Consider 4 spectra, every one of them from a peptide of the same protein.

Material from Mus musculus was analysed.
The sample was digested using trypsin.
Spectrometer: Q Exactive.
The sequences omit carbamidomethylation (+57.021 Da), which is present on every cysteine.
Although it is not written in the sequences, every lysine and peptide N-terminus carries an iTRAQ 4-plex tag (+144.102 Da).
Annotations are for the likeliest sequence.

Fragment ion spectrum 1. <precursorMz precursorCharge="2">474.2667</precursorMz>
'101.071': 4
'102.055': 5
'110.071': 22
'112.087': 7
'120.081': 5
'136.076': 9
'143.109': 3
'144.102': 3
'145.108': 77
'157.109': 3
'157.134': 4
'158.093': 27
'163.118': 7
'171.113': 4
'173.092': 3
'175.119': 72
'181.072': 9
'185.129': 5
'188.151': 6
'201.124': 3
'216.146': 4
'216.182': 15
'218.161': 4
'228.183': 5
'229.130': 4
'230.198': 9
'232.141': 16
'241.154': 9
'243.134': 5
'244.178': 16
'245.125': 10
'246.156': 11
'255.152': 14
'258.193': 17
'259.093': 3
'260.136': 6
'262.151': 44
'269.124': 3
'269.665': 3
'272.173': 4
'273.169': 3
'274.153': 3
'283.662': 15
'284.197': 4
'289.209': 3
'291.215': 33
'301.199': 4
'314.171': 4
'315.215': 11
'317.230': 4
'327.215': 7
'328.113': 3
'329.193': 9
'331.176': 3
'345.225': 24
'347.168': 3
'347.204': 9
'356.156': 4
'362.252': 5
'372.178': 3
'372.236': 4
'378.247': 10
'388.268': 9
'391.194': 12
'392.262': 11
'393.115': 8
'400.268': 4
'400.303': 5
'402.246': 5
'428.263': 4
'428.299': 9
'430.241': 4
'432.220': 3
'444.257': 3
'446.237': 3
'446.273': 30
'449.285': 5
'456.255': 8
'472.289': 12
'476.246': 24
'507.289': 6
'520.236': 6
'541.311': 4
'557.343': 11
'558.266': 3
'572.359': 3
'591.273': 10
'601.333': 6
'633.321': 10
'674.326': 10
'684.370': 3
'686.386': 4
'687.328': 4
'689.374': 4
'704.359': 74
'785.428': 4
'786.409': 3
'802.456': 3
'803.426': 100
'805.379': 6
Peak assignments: immonium E = 102.055; immonium R-NH3 = 112.087; cleaved tag = 145.108; y1-H2O = 157.109; y1-NH3 = 158.093; y1 = 175.119; a1 = 216.182; b1 = 244.178; y2-NH3 = 245.125; y2 = 262.151; ALE internal = 314.171; b2 = 315.215; LEE internal = 372.178; y3 = 391.194; a3 = 400.303; b3 = 428.299; y4 = 520.236; b4 = 557.343; y5 = 633.321; b5 = 686.386; y6-NH3 = 687.328; y6 = 704.359
Candidate: VALEESR (prob. 0.98)

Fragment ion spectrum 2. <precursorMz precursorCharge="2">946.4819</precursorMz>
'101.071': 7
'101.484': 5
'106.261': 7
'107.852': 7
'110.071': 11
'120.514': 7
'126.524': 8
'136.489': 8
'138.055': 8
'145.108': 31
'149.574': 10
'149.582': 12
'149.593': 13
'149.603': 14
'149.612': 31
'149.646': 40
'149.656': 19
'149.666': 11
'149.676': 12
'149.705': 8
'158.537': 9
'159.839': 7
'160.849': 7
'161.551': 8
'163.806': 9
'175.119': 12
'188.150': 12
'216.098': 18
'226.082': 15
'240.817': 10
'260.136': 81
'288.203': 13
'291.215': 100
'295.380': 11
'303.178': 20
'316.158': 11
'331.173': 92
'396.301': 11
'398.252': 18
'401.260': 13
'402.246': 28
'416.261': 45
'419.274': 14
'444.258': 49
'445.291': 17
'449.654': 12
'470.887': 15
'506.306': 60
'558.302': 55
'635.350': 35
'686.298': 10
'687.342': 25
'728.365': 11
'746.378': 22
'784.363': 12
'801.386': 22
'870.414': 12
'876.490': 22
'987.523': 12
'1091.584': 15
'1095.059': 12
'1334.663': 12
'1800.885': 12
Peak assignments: immonium Q = 101.071; cleaved tag = 145.108; SQ internal = 216.098; b1 = 260.136; y1 = 291.215; a2 = 303.178; b2 = 331.173; y2-H2O = 401.260; y2-NH3 = 402.246; a3 = 416.261; y2 = 419.274; b3 = 444.258; y3 = 506.306; b4 = 558.302; y4 = 635.350; b5 = 687.342; y5-NH3 = 746.378; b6-NH3 = 784.363; b6 = 801.386; b7-H2O = 870.414; y6 = 876.490; y7-NH3 = 987.523; y8 = 1091.584; y10 = 1334.663
Candidate: DALNENSQLQESQK (prob. 0.99)

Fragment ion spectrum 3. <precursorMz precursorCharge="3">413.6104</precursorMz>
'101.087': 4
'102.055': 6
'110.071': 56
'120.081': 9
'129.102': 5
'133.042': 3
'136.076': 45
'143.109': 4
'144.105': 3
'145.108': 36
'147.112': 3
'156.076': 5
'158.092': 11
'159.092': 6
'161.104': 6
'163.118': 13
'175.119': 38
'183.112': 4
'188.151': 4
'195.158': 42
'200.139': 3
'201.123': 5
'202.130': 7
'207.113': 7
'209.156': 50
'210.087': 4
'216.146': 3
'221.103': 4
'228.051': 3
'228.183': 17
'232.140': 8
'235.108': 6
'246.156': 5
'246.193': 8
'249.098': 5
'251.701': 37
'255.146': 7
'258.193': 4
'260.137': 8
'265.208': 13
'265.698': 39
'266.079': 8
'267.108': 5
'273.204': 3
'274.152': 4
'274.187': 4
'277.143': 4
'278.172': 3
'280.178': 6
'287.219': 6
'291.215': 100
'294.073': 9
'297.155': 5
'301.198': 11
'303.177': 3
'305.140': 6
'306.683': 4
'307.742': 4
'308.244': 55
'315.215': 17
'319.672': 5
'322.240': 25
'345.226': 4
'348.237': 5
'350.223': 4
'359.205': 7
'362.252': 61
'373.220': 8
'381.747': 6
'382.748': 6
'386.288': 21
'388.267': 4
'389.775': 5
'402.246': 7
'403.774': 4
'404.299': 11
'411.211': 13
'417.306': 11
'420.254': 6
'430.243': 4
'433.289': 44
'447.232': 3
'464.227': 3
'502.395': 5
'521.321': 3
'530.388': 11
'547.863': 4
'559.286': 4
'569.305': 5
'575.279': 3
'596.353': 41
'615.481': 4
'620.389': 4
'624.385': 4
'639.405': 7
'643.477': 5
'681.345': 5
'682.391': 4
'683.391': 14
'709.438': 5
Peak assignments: immonium Y = 136.076; cleaved tag = 145.108; b1^2 = 209.156; b2^2 = 265.698; y1-H2O = 273.204; y1-NH3 = 274.187; y1 = 291.215; b3^2 = 322.240; y2-NH3 = 345.226; y2 = 362.252; b4^2 = 403.774; b1 = 417.306; y3 = 433.289; a2 = 502.395; b2 = 530.388; y4 = 596.353; a3 = 615.481; b3 = 643.477; y5 = 709.438
Candidate: KLIYAAK (prob. 0.98)

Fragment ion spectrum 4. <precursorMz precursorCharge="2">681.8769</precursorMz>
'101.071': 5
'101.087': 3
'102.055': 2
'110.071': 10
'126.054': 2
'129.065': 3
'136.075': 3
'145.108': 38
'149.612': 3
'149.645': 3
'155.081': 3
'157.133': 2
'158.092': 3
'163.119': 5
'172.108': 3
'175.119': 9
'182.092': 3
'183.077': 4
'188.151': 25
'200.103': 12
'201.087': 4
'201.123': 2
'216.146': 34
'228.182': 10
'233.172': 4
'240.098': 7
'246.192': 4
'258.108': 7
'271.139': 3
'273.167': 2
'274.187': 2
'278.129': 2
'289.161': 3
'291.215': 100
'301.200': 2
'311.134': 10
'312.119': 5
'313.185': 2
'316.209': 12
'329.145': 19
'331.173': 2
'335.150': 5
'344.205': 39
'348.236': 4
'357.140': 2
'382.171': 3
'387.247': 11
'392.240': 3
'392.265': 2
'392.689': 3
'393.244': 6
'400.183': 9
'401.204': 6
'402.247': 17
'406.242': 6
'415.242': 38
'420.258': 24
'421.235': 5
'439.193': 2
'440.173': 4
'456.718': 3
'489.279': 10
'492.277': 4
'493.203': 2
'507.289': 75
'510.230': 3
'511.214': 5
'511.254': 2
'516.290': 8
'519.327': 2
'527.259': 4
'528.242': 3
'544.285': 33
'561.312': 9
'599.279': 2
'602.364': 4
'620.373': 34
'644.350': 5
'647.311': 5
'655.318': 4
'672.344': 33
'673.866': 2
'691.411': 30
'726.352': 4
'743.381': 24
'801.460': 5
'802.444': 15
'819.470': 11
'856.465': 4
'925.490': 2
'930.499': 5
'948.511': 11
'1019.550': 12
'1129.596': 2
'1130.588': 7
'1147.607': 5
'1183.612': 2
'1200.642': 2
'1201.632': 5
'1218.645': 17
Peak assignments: immonium Q = 101.071; immonium E = 102.055; cleaved tag = 145.108; QA-CO internal = 172.108; AE-H2O internal = 183.077; a1 = 188.151; QA internal = 200.103; AE internal = 201.087; LS internal = 201.123; b1 = 216.146; EQ-H2O internal = 240.098; EQ internal = 258.108; y1-NH3 = 274.187; y1 = 291.215; QAE-H2O internal = 311.134; QAL internal = 313.185; a2 = 316.209; QAE internal = 329.145; b2 = 344.205; a3 = 387.247; AEQA internal = 400.183; ALSE internal = 401.204; y2-H2O = 402.247; b3 = 415.242; y2 = 420.258; y3-H2O = 489.279; y3 = 507.289; a4 = 516.290; b4-NH3 = 527.259; b4 = 544.285; y4-H2O = 602.364; y4 = 620.373; a5 = 644.350; b5-NH3 = 655.318; b5 = 672.344; y5 = 691.411; b6-NH3 = 726.352; b6 = 743.381; y6-H2O = 801.460; y6-NH3 = 802.444; y6 = 819.470; b7 = 856.465; b8-H2O = 925.490; y7-H2O = 930.499; y7 = 948.511; y8 = 1019.550; y9-H2O = 1129.596; y9-NH3 = 1130.588; y9 = 1147.607
Candidate: AQAEQALSEK (prob. 0.99)

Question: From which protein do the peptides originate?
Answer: Melanoma inhibitory activity protein 2 (Mia2, Q91ZV0).

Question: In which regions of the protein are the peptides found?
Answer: DALNENSQLQESQK (807-820), VALEESR (841-847), AQAEQALSEK (848-857), KLIYAAK (910-916).

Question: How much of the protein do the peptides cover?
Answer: The peptides include 38 of the 1396 residues of the protein (3%).